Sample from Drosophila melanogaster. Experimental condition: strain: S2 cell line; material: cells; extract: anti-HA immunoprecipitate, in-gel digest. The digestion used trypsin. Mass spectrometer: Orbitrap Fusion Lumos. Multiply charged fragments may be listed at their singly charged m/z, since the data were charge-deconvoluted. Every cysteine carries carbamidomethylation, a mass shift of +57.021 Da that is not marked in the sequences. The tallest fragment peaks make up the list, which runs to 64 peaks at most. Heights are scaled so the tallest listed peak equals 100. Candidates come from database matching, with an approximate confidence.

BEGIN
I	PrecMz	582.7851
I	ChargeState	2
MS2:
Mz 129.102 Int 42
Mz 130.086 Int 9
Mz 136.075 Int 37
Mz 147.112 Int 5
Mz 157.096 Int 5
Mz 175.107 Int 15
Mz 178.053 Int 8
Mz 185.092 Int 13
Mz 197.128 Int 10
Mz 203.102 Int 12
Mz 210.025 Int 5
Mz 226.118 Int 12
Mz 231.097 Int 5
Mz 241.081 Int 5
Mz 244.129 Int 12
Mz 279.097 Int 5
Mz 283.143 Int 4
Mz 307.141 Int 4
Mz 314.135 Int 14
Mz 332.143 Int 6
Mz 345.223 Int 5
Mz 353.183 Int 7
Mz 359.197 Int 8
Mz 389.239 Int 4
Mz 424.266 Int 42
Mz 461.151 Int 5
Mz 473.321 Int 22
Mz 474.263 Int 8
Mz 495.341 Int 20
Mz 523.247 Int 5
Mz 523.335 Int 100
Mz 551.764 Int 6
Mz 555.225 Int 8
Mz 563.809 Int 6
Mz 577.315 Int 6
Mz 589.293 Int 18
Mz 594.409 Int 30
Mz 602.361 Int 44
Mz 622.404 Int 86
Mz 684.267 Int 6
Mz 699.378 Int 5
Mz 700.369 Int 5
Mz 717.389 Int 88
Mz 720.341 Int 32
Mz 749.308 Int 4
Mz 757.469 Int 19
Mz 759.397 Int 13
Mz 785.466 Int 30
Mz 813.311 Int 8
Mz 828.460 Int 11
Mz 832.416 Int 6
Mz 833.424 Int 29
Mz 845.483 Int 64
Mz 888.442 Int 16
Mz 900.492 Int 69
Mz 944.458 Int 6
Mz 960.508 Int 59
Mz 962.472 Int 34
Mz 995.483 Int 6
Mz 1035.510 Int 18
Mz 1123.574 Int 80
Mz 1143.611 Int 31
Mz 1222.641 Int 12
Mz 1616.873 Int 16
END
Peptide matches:
* TTEISDEEIK, probability 90%
Monoisotopic mass: 1163.5558 Da
Matched intensity: 17%
Bonds covered: 5 of 9
Protein match: RNA-binding protein squid (sqd, Q08473)
Measured neutral mass: 1163.556 Da
Interpreted peaks:
129.102: y1-18
130.086: y1-17
147.112: y1
175.107: a2
185.092: b2-18
203.102: b2
314.135: b3-18
332.143: b3
389.239: y3
720.341: y6
833.424: y7
944.458: y8-18
962.472: y8